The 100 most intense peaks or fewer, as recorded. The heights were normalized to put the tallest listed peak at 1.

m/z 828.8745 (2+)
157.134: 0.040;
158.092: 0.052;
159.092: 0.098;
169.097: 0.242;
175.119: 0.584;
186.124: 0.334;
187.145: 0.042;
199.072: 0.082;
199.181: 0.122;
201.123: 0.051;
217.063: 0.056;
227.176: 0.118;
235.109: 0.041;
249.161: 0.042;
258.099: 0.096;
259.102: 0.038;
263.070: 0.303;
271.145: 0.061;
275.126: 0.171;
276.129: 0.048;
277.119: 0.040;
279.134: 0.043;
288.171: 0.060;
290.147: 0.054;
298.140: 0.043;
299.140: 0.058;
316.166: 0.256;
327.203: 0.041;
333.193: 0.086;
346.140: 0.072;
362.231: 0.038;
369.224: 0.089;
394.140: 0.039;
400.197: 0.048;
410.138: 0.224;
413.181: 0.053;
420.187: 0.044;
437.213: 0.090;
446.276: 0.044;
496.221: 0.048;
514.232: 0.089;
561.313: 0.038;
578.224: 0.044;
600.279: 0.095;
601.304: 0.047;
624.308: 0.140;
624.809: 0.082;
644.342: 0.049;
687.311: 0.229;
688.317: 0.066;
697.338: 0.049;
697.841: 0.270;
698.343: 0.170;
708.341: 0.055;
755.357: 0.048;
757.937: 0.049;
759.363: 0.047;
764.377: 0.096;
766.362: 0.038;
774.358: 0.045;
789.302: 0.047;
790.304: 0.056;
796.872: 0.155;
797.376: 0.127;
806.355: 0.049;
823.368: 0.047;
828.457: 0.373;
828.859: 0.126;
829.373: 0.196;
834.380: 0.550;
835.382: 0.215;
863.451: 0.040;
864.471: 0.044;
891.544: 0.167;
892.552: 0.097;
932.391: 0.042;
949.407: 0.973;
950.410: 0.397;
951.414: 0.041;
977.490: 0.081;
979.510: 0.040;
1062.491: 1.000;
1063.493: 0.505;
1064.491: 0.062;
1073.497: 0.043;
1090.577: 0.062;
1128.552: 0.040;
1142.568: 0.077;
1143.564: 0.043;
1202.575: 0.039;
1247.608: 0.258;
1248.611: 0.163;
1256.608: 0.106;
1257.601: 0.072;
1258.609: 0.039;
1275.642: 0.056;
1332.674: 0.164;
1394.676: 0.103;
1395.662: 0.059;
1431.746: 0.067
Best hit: M(ox)DFK(cam)IDFSYFDR (prob. 0.90)
Modified residues: oxidation on M1 and carbamidomethylation on K4
Monoisotopic mass: 1655.7290 Da
Stretches of unproven order: none
What each peak is: y8 (1062.491); y7 (949.407); y1 (175.119); y6 (834.380); y8 isotope (1063.493); y7 isotope (950.410); b2 (263.070); y10^2+ (697.841); y9 (1247.608); y5 (687.311); b3 (410.138); y6 isotope (835.382); y10^2+ isotope (698.343); y9 isotope (1248.611); prec-CH4SO^2+ (796.872); y9^2+ (624.308); prec-CH4SO^2+ isotope (797.376); y10 (1394.676); y4 (600.279); y3 (437.213); int. FK(cam) (333.193); b2-CH4SO (199.072); y9^2+ isotope (624.809); b3-CH4SO (346.140); y5 isotope (688.317); y8 2nd isotope (1064.491); b5 (708.341); y2 (290.147); y1-NH3 (158.092); b5-CH4SO (644.342); y11^2+ (755.357); b6-CH4SO (759.363); b6 (823.368); y3-NH3 (420.187); int. FK(cam)I (446.276); b4-NH3 (578.224); int. FS (235.109); y7 2nd isotope (951.414)

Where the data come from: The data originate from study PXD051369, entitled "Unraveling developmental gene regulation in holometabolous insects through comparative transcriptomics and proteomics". The sample is from Bombyx mori. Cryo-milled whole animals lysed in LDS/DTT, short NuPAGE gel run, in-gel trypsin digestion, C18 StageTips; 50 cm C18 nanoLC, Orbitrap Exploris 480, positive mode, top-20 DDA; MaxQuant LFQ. Sample conditions: material: whole animal; time: egg, freshly laid (white); stage: egg. The protease used was trypsin. For these measurements the instrument was Orbitrap Exploris 480 and fragmentation was done by HCD.